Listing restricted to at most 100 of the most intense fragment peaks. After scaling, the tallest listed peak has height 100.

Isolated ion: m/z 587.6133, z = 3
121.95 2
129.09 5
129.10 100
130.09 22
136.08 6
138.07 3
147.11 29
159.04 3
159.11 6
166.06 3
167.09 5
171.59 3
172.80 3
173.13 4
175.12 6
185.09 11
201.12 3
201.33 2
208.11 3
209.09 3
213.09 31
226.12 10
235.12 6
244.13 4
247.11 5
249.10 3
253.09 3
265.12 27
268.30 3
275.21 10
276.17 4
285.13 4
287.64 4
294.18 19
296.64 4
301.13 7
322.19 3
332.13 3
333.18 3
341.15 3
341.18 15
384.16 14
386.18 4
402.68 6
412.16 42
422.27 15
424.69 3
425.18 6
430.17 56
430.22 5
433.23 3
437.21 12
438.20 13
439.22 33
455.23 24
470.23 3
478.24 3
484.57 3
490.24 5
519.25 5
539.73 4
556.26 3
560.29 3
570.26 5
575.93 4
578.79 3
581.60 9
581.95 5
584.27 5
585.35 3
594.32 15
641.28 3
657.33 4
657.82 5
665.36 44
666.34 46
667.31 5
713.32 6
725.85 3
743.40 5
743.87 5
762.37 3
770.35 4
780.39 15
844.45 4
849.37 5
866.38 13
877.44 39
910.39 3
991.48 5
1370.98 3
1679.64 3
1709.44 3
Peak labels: y1 +K 147.11 | y2 +F 294.18 | y3 +K 422.27 | y5 +GD 594.32 | y6 +A 665.36 | y6^2+ 333.18 | y7 +D 780.39 | y8 +P 877.44 | y8^2+ 439.22 | y9 +N 991.48 | y10^2+ +K 560.29 | y12^2+ +PD 666.34 | y13^3+ +H 490.24 | b3 +EYH 430.17 | b6 +PDK 770.35 | y1-H2O 129.10 | y1-NH3 130.09 | y2-H2O 276.17 | y7-H2O 762.37 | y8-H2O^2+ 430.22 | y12-H2O^2+ 657.33 | y12-NH3^2+ 657.82 | y13-H2O^2+ 725.85 | b3-H2O 412.16 | b7-H2O 866.38 | b9-H2O^2+ 539.73 | a2 265.12 | p-H2O^3+ 581.60 | p-NH3^3+ 581.95 | int(PD-CO) 185.09 | int(PD) 213.09 | int(HP) 235.12 | int(DK) 244.13 | int(YH) 301.13 | int(PDAG) 341.15 | int(PDK) 341.18 | int(PDKN) 455.23 | int(HPDK) 478.24 | int(PDAGDK) 584.27 | imm(Y) 136.08
ID: EYHPDKNPDAGDKFK
ID confidence: secure
Also possible: none found
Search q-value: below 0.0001
Protein match: Uncharacterized protein (TRIADDRAFT_63279, B3RVI5)
Observed mass: 1759.818 Da
Order not fixed by the main ion series: E1-Y2, P4-D5, G11-D12

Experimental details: Organism: Trichoplax sp. H2. Conditions of this sample: material: whole animals. Proteins were cut into peptides with trypsin. Recorded with HCD fragmentation (instrument: Q Exactive).